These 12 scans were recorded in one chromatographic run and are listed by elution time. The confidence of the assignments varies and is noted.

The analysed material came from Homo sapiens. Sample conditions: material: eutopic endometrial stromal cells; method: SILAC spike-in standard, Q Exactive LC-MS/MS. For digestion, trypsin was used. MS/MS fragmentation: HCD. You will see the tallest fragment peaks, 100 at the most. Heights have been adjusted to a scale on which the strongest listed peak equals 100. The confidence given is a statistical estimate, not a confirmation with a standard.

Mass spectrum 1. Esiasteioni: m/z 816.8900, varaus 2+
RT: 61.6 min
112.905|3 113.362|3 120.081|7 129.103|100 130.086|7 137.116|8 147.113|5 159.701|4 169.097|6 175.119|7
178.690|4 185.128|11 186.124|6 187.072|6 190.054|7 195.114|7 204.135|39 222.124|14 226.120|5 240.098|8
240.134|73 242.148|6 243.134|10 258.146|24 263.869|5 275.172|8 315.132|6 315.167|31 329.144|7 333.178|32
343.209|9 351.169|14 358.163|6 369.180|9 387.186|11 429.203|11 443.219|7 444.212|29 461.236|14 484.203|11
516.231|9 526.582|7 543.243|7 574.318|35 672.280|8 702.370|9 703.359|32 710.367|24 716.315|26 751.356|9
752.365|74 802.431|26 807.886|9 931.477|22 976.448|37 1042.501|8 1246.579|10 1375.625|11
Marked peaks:
y1 +K: 147.113
y2 +G: 204.135
y3 +E: 333.178
y4 +Q: 461.236
y5 +L: 574.318
y6 +E: 703.359
y7 +V: 802.431
y8 +E: 931.477
y11 +DAQ(+0.98): 1246.579
y12 +E: 1375.625
y13^2 +K: 752.365
b2 +EK: 258.146
b3 +E: 387.186
y1-18: 129.103
y1-17: 130.086
y2-18: 186.124
y3-18: 315.167
y4-18: 443.219
y4-17: 444.212
y9-18: 1042.501
b2-18: 240.134
b3-18: 369.180
b4-18: 484.203
prec-18^2: 807.886
int(DA): 187.072
int(EL): 243.134
int(QEG): 315.132
int(Q(+0.98)EV): 358.163
Candidate: EKEDAQ(+0.98)EVELQEGK
Assignment confidence: 85%
Competing matches: none in contention
Modified residues: deamidation on Q6
Molecular formula: C67H109N17O30
Calculated monoisotopic mass: 1631.7526 Da
Matched intensity: 69%

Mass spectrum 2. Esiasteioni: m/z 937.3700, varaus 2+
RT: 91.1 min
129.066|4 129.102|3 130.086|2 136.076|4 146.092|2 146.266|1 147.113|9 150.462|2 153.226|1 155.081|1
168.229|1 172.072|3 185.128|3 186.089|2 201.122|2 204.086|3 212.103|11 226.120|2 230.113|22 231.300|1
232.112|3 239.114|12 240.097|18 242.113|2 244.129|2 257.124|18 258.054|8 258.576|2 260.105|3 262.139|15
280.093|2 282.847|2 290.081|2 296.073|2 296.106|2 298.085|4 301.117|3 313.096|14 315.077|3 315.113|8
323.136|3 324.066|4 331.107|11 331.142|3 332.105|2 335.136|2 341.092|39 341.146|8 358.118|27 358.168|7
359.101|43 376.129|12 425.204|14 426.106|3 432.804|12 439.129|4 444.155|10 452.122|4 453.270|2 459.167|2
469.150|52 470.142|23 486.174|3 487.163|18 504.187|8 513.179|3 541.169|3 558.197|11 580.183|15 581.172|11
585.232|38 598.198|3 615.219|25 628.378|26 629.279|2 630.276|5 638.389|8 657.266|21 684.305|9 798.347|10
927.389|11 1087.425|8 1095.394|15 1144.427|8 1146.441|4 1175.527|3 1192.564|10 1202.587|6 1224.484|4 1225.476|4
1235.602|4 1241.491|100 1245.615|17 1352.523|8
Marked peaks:
y1 +K: 147.113
y2 +D: 262.139
y3 +Y: 425.204
y4 +C(+57.02): 585.232
y5 +V: 684.305
y6 +N: 798.347
y7 +E: 927.389
y8 +C(+57.02): 1087.425
y9 +G: 1144.427
y10 +P: 1241.491
b3 +C(+57.02)NT: 376.129
b4 +Q: 504.187
y1-18: 129.102
y1-17: 130.086
y2-18: 244.129
y10-17: 1224.484
y11-17: 1352.523
b2-17: 258.054
b3-18: 358.118
b3-17: 359.101
b4-18: 486.174
b4-17: 487.163
b5-17: 615.219
int(PG): 155.081
int(TQ-18): 212.103
int(QP): 226.120
int(TQ): 230.113
int(VC(+57.02)-28): 232.112
int(QQ): 257.124
int(VC(+57.02)): 260.105
int(C(+57.02)E): 290.081
int(PGC(+57.02)): 315.113
int(C(+57.02)YD): 439.129
int(PGC(+57.02)E): 444.155
int(PGC(+57.02)EN): 558.197
int(PGC(+57.02)ENV): 657.266
Imm-Y: 136.076
Candidate: C(+57.02)NTQQPGC(+57.02)ENVC(+57.02)YDK with an M+1 precursor
Assignment confidence: 90%
Competing matches: none in contention
Modified residues: carbamidomethylation on C1, carbamidomethylation on C8 and carbamidomethylation on C12
Molecular formula: C73H113N23O29S3
Calculated monoisotopic mass: 1871.7237 Da
Matched intensity: 55%

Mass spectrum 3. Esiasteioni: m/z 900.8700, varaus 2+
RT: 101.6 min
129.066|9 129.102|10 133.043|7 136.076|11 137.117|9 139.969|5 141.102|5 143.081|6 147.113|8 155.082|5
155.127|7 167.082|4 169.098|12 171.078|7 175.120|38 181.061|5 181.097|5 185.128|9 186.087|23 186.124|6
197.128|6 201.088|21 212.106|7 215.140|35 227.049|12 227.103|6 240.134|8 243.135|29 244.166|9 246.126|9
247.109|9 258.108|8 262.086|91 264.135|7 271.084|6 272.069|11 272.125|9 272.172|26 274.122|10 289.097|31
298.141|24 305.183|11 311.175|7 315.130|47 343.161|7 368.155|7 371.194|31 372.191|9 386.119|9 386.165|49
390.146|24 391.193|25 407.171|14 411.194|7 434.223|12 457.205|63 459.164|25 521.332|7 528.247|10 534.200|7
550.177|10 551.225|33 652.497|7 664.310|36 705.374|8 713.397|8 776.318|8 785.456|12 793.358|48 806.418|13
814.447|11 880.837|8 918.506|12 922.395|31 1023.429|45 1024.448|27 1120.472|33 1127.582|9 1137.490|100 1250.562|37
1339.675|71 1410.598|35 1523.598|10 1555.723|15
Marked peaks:
y1 +R: 175.120
y3 +SE: 391.193
y4 +C(+57.02): 551.225
y5 +L: 664.310
y6 +E: 793.358
y7 +E: 922.395
y8 +T: 1023.429
y9 +N: 1137.490
y10 +I: 1250.562
y11 +C(+57.02): 1410.598
b2 +TC(+57.02): 262.086
b3 +Q: 390.146
b4 +C(+57.02): 550.177
y4-17: 534.200
y6-17: 776.318
y9-17: 1120.472
Imm-C(cam): 133.043
Candidate: TC(+57.02)QC(+57.02)INTEELC(+57.02)SER with an M+1 precursor
Assignment confidence: 90%
Competing matches: none in contention
Modified residues: carbamidomethylation on C2, carbamidomethylation on C4 and carbamidomethylation on C11
Molecular formula: C68H114N22O29S3
Calculated monoisotopic mass: 1798.7284 Da
Matched intensity: 39%

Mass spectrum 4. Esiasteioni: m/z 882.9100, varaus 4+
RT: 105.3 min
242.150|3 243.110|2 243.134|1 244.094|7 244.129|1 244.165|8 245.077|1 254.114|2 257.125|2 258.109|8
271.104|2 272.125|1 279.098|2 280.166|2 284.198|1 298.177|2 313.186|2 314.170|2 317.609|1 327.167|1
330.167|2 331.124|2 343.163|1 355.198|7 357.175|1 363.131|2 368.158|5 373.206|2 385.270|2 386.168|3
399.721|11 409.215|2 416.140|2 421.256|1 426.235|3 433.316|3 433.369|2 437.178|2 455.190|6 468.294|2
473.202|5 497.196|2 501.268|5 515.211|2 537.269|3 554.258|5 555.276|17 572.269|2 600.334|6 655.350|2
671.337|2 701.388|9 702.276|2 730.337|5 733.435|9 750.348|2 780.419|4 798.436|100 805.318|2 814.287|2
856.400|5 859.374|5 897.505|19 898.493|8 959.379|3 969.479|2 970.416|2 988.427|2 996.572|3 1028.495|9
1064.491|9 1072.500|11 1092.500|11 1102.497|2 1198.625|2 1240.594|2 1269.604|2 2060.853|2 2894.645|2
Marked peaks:
y2 +PK: 244.165
y3 +E: 373.206
y4 +Q: 501.268
y5 +V: 600.334
y6 +T: 701.388
y7 +P: 798.436
y7^2: 399.721
y8 +V: 897.505
y9 +V: 996.572
b3 +SEN: 331.124
b6 +ENQ: 702.276
b8 +EQ: 959.379
b17: 2060.853
y3-18: 355.198
y7-18: 780.419
b7-17: 814.287
int(QI): 242.150
int(NQ): 243.110
int(IE): 243.134
int(EN): 244.094
int(GSV): 244.129
int(PSS-18): 254.114
int(QE): 258.109
int(PSS): 272.125
int(VPT-18): 280.166
int(VPT): 298.177
int(VQE): 357.175
int(QEQ-18): 368.158
int(QEQ): 386.168
int(PTVQ): 426.235
int(PSSGGS): 473.202
int(PTVQE): 555.276
Candidate: SENENQEQIEESKEQQ(+0.98)EPSSGGSVVPTVQEPK
Assignment confidence: 35%
Competing matches: SENENQEQIEESKEQ(+0.98)QEPSSGGSVVPTVQEPK (30%); SENENQEQIEESKEQQEPSSGGSVVPTVQEPK with an M+1 precursor (20%)

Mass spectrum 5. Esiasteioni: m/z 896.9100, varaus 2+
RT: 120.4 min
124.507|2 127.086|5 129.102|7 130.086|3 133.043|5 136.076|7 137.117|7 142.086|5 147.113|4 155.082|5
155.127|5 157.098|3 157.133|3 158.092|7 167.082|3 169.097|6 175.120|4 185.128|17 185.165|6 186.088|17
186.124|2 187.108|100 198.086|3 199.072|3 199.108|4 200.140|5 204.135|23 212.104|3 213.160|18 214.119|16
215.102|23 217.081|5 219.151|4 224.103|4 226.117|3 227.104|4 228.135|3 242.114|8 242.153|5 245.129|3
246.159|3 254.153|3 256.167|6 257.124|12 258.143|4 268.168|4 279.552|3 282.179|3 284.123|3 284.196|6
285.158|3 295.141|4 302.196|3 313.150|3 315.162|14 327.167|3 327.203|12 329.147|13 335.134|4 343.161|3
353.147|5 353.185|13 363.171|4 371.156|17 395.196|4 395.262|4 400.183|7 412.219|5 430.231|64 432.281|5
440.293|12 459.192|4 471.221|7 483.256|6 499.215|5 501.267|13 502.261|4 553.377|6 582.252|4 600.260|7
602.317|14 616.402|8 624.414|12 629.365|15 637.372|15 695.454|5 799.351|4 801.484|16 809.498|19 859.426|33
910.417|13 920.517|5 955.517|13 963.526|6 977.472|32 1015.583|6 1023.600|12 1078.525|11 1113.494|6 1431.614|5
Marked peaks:
y1 +K: 147.113
y2 +G: 204.135
y4 +PE: 430.231
y5 +A: 501.267
y6 +T: 602.317
y9 +PFM: 977.472
y10 +T: 1078.525
b2 +ES: 217.081
b4 +PG: 371.156
y1-18: 129.102
y1-17: 130.086
y2-18: 186.124
y2-17: 187.108
y3-18: 315.162
y4-18: 412.219
y5-18: 483.256
b2-18: 199.072
b4-18: 353.147
a4: 343.161
int(SPG-18): 224.103
int(SPG): 242.114
int(PEG): 284.123
int(QTP): 327.167
int(SPGS): 329.147
int(PGSEQ): 499.215
int(PGSEQT): 600.260
Candidate: ESPGSEQTPFMTAPEGK
Assignment confidence: 99%
Competing matches: none in contention
Modified residues: none
Molecular formula: C76H117N19O29S
Calculated monoisotopic mass: 1791.7985 Da
Matched intensity: 41%

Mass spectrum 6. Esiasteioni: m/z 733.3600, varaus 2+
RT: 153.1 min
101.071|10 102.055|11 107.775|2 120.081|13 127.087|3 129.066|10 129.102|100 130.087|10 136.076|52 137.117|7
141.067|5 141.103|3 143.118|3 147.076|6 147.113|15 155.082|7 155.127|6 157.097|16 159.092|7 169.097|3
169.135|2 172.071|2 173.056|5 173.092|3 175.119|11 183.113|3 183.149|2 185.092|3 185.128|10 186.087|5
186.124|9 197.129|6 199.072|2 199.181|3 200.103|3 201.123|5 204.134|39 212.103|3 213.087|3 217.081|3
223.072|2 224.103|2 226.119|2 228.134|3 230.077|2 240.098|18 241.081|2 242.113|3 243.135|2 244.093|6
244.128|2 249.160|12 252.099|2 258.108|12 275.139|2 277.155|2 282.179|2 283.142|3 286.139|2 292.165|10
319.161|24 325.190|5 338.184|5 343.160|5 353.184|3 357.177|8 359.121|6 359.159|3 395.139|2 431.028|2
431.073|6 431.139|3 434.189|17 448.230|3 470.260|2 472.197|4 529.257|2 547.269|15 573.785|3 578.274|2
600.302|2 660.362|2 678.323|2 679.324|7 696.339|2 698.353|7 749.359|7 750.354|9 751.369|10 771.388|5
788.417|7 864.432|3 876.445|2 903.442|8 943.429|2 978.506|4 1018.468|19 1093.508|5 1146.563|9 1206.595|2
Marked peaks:
y1 +K: 147.113
y2 +G: 204.134
y3 +D: 319.161
y4 +D: 434.189
y5 +L: 547.269
y6 +L: 660.362
y7 +Q: 788.417
y8 +D: 903.442
y9 +D: 1018.468
y10 +K: 1146.563
y10^2: 573.785
b1 +(+43.01)-L: 157.097
y1-17: 130.087
y2-18: 186.124
y5-18: 529.257
y7-17: 771.388
a1: 129.102
a2: 292.165
int(DG): 173.056
int(DQ): 244.093
int(KD): 244.128
int(DQL): 357.177
int(DDQ): 359.121
int(KDD): 359.159
int(DQLL): 470.260
Imm-Q: 101.071
Imm-Y: 136.076
Candidate: (+43.01)-LYKDDQLLDDGK
Assignment confidence: 99%
Competing matches: none in contention
Modified residues: carbamylation on the N-terminus
Molecular formula: C63H100N16O24
Calculated monoisotopic mass: 1464.7096 Da
Matched intensity: 55%

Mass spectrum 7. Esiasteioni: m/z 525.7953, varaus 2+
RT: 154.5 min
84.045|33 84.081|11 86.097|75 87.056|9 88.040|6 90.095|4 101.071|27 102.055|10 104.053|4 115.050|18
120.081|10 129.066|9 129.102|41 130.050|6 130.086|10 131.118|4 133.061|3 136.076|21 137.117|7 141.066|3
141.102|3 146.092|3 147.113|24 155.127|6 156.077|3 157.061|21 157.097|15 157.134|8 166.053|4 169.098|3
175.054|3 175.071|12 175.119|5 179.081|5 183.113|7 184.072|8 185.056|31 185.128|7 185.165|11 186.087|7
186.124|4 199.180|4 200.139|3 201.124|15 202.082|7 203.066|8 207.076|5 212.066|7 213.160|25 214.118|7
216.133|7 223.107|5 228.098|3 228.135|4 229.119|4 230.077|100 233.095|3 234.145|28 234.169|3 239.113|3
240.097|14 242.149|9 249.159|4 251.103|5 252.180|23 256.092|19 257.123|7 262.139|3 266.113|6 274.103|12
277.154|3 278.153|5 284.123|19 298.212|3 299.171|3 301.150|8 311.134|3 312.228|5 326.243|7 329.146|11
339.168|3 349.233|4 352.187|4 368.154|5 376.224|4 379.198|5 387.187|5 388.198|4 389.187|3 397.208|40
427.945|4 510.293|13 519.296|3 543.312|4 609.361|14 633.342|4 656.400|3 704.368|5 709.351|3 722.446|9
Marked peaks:
y1 +K: 147.113
y2 +S: 234.145
y3 +Y: 397.208
y4 +L: 510.293
y5 +V: 609.361
y6 +L: 722.446
b2 +NN(+0.98): 230.077
b3 +V: 329.146
y1-18: 129.102
y1-17: 130.086
y2-18: 216.133
y3-18: 379.198
b2-18: 212.066
b3-18: 311.134
a1: 87.056
a2: 202.082
a3: 301.150
int(VLV): 312.228
int(LVL): 326.243
int(VLY): 376.224
Imm-K-17: 84.081
Imm-L/I: 86.097
Imm-Y: 136.076
Candidate: NN(+0.98)VLVLYSK
Assignment confidence: 65%
Competing matches: N(+0.98)NVLVLYSK (35%)
The doubt is over which residue is modified.

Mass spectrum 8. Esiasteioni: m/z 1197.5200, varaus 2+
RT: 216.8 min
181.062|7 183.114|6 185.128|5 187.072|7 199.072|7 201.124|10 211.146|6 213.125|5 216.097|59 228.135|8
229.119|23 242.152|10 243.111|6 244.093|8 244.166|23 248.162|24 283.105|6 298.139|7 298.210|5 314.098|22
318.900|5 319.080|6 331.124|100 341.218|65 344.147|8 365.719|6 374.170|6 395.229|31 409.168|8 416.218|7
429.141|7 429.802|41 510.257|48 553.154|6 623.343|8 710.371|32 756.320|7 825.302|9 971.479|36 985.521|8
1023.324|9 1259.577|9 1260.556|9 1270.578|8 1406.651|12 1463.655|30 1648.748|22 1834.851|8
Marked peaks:
y2 +TK: 248.162
y3 +F: 395.229
y4 +D: 510.257
y5 +I: 623.343
y6 +S: 710.371
y9 +GGF: 971.479
y11 +C(+57.02)Q: 1259.577
y12 +F: 1406.651
y13 +G: 1463.655
y15 +GQ: 1648.748
b2 +SQ: 216.097
b3 +D: 331.124
b2-17: 199.072
b3-17: 314.098
int(SI-18): 183.114
int(DA): 187.072
int(SI): 201.124
int(DI): 229.119
int(GQG): 243.111
int(QD): 244.093
int(DID): 344.147
Candidate: SQDIDADGQGFC(+57.02)QGGFSIDFTK with an M+1 precursor
Assignment confidence: 90%
Competing matches: none in contention
Modified residues: carbamidomethylation on C12
Molecular formula: C102H149N27O38S
Calculated monoisotopic mass: 2392.0278 Da
Matched intensity: 63%

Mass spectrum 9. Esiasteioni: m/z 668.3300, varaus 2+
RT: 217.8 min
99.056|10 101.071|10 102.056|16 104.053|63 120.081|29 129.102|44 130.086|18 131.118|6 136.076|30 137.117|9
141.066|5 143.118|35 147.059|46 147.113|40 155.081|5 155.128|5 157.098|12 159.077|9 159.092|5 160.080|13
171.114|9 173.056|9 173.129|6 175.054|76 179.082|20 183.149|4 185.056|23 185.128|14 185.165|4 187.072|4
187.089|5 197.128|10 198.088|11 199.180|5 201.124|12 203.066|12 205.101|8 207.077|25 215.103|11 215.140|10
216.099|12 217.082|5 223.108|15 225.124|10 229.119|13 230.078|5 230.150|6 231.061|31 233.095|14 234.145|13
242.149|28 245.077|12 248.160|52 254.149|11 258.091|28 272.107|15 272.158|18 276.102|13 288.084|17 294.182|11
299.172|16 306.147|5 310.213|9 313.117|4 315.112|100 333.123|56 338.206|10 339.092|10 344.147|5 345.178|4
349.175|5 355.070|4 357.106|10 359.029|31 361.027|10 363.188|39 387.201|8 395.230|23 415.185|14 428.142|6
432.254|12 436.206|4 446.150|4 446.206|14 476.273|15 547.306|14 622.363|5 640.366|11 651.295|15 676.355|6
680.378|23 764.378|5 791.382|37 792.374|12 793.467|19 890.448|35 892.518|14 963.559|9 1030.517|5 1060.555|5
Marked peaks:
y1 +K: 147.113
y2 +T: 248.160
y3 +D: 363.188
y4 +I: 476.273
y5 +A: 547.306
y6 +E: 676.355
y7 +D: 791.382
y8 +V: 890.448
y10 +GL: 1060.555
b1 +(+43.01)-M: 175.054
b2 +T: 276.102
b3 +G: 333.123
b4 +L: 446.206
y1-18: 129.102
y1-17: 130.086
y2-18: 230.150
y3-18: 345.178
b2-18: 258.091
b3-18: 315.112
a1: 147.059
int(TG-18): 141.066
int(GL-28): 143.118
int(TG): 159.077
int(GL): 171.114
int(AI): 185.128
int(ID-28): 201.124
int(VD): 215.103
int(DT): 217.082
int(ID): 229.119
int(DE): 245.077
int(VDE): 344.147
int(VDEA): 415.185
Imm-E: 102.056
Imm-M: 104.053
Candidate: (+43.01)-MTGLVDEAIDTK
Assignment confidence: 99%
Competing matches: none in contention
Modified residues: carbamylation on the N-terminus
Molecular formula: C55H94N14O22S
Calculated monoisotopic mass: 1334.6388 Da
Matched intensity: 53%

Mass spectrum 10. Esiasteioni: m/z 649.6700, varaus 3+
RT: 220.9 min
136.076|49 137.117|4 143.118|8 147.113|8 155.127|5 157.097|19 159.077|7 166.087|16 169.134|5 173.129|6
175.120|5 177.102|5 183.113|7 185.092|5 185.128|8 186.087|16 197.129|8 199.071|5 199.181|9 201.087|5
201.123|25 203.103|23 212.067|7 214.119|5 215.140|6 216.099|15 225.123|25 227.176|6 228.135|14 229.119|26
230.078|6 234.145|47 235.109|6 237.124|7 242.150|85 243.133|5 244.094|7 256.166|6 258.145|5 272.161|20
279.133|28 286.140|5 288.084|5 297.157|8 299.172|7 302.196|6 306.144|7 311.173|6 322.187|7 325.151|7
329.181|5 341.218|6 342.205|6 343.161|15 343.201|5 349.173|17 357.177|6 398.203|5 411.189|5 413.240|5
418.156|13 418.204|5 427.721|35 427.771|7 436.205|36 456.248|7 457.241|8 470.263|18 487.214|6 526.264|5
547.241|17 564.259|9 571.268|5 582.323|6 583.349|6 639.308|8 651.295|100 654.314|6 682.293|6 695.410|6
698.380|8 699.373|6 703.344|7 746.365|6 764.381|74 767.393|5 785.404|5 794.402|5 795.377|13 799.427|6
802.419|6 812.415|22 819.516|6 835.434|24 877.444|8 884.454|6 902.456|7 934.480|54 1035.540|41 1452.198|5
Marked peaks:
y1 +K: 147.113
y2 +S: 234.145
y3 +D: 349.173
y4 +S: 436.205
y5 +Q: 564.259
y6 +S: 651.295
y7 +L: 764.381
y9 +GL: 934.480
y10 +T: 1035.540
b2 +LQ: 242.150
b3 +V: 341.218
b4 +E: 470.263
b5 +L: 583.349
b6 +D: 698.380
b7 +N: 812.415
y3-18^2: 166.087
y5-17: 547.241
y7-18: 746.365
b2-17: 225.123
b7-18: 794.402
int(TG): 159.077
int(VT-28): 173.129
int(VT-18): 183.113
int(LL-28): 199.181
int(VT): 201.123
int(NV): 214.119
int(EL-28): 215.140
int(SQ): 216.099
int(LL): 227.176
int(QV): 228.135
int(VE): 229.119
int(DN): 230.078
int(EL): 243.133
int(VTG): 258.145
int(TGL): 272.161
int(LSQ-18): 311.173
int(LSQ): 329.181
int(VEL): 342.205
int(LDN): 343.161
int(QVE): 357.177
int(SQSD): 418.156
Candidate: LQVELDNVTGLLSQSDSK with an M+1 precursor
Assignment confidence: 85%
Competing matches: none in contention
Modified residues: none
Molecular formula: C82H140N22O32
Calculated monoisotopic mass: 1945.0004 Da
Matched intensity: 61%

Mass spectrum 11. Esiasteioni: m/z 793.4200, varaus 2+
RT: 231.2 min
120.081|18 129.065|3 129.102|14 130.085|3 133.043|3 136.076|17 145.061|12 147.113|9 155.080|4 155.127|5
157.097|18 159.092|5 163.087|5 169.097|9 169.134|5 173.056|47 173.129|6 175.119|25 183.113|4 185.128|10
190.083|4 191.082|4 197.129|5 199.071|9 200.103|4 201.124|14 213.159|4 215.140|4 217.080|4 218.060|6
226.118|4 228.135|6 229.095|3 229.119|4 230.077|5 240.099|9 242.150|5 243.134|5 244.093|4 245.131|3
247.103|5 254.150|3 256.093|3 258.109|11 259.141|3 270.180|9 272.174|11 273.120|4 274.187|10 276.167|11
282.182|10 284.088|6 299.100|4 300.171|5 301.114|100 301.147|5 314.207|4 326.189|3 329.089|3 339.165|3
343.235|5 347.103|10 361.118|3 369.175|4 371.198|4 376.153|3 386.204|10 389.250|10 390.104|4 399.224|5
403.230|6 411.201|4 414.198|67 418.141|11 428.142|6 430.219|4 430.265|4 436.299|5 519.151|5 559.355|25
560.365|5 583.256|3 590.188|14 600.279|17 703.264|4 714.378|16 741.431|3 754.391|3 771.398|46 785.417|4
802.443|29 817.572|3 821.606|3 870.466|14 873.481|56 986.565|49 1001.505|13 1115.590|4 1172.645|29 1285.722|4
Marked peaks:
y1 +R: 175.119
y2 +T: 276.167
y3 +I: 389.250
y5 +GL: 559.355
y7 +NE: 802.443
y8 +A: 873.481
y9 +L: 986.565
y10 +W: 1172.645
y11 +L: 1285.722
b1 +(+43.01)-E: 173.056
b2 +Q: 301.114
b3 +L: 414.198
b4 +W: 600.279
y2-17: 259.141
y7-17: 785.417
b2-17: 284.088
b4-17: 583.256
a1: 145.061
a2: 273.120
a3: 386.204
int(LA): 185.128
int(IT-18): 197.129
int(IT): 215.140
int(QL): 242.150
int(NE): 244.093
int(LW-28): 272.174
int(LW): 300.171
Imm-W: 159.092
Candidate: (+43.01)-EQLWLANEGLITR
Assignment confidence: 99%
Competing matches: none in contention
Modified residues: carbamylation on the N-terminus
Molecular formula: C70H112N20O22
Calculated monoisotopic mass: 1584.8260 Da
Matched intensity: 53%

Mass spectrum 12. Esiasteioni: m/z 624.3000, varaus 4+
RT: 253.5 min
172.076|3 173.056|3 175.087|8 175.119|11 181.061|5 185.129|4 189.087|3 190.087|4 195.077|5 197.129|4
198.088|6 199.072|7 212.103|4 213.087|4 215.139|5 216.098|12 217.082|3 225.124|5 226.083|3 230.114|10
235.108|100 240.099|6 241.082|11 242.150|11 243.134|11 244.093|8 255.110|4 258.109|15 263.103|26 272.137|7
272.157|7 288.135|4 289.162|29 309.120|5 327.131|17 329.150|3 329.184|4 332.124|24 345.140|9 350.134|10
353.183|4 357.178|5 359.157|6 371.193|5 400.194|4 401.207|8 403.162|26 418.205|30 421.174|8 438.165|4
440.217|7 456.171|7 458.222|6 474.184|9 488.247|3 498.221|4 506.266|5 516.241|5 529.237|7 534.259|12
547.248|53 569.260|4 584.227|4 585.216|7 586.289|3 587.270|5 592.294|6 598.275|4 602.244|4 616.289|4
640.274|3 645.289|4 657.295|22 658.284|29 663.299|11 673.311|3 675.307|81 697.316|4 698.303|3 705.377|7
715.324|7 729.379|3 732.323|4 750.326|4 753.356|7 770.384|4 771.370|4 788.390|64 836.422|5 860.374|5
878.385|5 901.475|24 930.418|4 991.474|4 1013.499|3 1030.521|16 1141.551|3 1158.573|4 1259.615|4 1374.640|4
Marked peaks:
y1 +R: 175.119
y2 +N: 289.162
y3 +E: 418.205
y4 +E: 547.248
y5 +Q: 675.307
y6 +L: 788.390
y7 +L: 901.475
y8 +E: 1030.521
y9 +Q: 1158.573
y10 +T: 1259.615
y11 +D: 1374.640
b2 +DF: 263.103
b3 +S: 350.134
b4 +A: 421.174
b5 +L: 534.259
b6 +E: 663.299
b7 +S: 750.326
b8 +Q: 878.385
b9 +L: 991.474
y2-17: 272.137
y3-18: 400.194
y4-18: 529.237
y5-18: 657.295
y5-17: 658.284
y5-18^2: 329.150
y6-18: 770.384
y6-17: 771.370
y8-17: 1013.499
y9-17: 1141.551
b3-18: 332.124
b4-18: 403.162
b5-18: 516.241
b6-18: 645.289
b7-18: 732.323
b8-18: 860.374
a2: 235.108
int(AL): 185.129
int(ES-28): 189.087
int(SQ-18): 198.088
int(ES-18): 199.072
int(TQ-18): 212.103
int(LE-28): 215.139
int(SQ): 216.098
int(ES): 217.082
int(LE-18): 225.124
int(TQ): 230.114
int(QE-18): 240.099
int(QL): 242.150
int(LE): 243.134
int(QD): 244.093
int(QE): 258.109
int(ESQ-18): 327.131
int(SQL): 329.184
int(ESQ): 345.140
int(QEL-18): 353.183
int(LQD): 357.178
int(TQE): 359.157
int(QEL): 371.193
int(SALE): 401.207
int(LESQ): 458.222
int(DTQE): 474.184
Candidate: DFSALESQLQDTQELLQEENR with an M+1 precursor
Assignment confidence: 85%
Competing matches: none in contention
Modified residues: none
Molecular formula: C104H165N29O42
Calculated monoisotopic mass: 2492.1667 Da
Matched intensity: 81%